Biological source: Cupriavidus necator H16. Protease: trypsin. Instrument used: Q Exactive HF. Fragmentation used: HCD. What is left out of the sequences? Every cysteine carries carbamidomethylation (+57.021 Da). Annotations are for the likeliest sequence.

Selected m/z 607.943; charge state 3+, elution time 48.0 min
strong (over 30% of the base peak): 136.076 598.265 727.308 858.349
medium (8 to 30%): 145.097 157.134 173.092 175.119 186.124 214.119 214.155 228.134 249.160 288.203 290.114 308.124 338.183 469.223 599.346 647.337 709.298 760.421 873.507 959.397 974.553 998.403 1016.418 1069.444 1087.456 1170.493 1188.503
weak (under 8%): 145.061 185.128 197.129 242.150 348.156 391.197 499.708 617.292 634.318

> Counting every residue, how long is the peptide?
16 amino acid residues.

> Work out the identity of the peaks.
y1 +R	175.12
y2 +Y	338.18
y3 +M	469.22
y4 +E	598.27
y5 +E	727.31
y6 +M	858.35
y7 +T	959.40
y8 +G	1016.42
y9 +A	1087.46
y10 +T	1188.50
b2 +GS	145.06
b3 +Y	308.12
b6 +LNV	634.32
y5-H2O	709.30
y8-H2O	998.40
y8-H2O++	499.71
y9-H2O	1069.44
y10-H2O	1170.49
b3-H2O	290.11
b6-NH3	617.29
TA-CO internal	145.10
TA internal	173.09
NV-CO internal	186.12
NV internal	214.12
LN internal	228.13
YLN internal	391.20
Y immonium	136.08

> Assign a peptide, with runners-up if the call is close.
GSYLNVTAGTMEEMYR
Confidence in the match: near certain, 99%
Other possibilities: none